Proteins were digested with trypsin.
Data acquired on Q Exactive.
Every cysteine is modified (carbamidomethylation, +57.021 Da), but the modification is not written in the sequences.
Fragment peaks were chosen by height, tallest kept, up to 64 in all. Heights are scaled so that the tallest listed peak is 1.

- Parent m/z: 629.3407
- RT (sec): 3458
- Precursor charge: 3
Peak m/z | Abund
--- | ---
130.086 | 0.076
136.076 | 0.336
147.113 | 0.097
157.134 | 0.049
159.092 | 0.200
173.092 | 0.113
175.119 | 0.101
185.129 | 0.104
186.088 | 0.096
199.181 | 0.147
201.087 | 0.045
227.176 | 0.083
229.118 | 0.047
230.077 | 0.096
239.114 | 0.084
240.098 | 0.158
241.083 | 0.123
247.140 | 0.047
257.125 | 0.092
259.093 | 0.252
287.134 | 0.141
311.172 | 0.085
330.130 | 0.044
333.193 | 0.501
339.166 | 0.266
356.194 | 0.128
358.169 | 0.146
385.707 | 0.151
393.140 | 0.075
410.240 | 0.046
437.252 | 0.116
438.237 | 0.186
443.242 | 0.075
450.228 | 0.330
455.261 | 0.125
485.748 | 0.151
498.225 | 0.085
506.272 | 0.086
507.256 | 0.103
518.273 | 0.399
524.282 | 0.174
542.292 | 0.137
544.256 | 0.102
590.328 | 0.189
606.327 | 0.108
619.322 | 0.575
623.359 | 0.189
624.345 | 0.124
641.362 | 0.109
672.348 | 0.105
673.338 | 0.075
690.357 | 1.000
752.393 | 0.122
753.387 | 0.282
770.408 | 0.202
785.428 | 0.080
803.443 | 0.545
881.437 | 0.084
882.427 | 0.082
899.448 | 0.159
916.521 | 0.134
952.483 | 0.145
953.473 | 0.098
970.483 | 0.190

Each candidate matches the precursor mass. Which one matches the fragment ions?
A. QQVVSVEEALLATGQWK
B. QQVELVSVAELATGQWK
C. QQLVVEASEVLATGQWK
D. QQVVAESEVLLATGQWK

Select A (QQVVSVEEALLATGQWK). How many b and y ions does each candidate match? 15 for A, 8 for B, 7 for C and 11 for D.

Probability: 99%
Peak annotations: 690.36 is y6; 619.32 is y5; 803.44 is y7; 333.19 is y2; 518.27 is y4; 339.17 is b3-NH3; 259.09 is internal-EE; 770.41 is b7; 159.09 is imm. W; 970.48 is b9; 438.24 is b4-NH3; 524.28 is b5-H2O; 899.45 is b8; 240.10 is b2-NH3; 199.18 is internal-LL-CO; 952.48 is b9-H2O; 287.13 is internal-TGQ; 542.29 is b5; 916.52 is y8; 356.19 is b3; 455.26 is b4; 241.08 is internal-EE-H2O; 752.39 is b7-H2O; 437.25 is b4-H2O; 173.09 is internal-AT; 641.36 is b6; 672.35 is y6-H2O; 185.13 is internal-AL; 147.11 is y1; 186.09 is internal-GQ; 257.13 is b2; 881.44 is b8-H2O; 239.11 is b2-H2O; 227.18 is internal-LL; 882.43 is b8-NH3; 785.43 is y7-H2O; 130.09 is y1-NH3; 443.24 is y3-H2O; 157.13 is internal-AL-CO; 229.12 is internal-VE; 201.09 is internal-EA; 330.13 is internal-EEA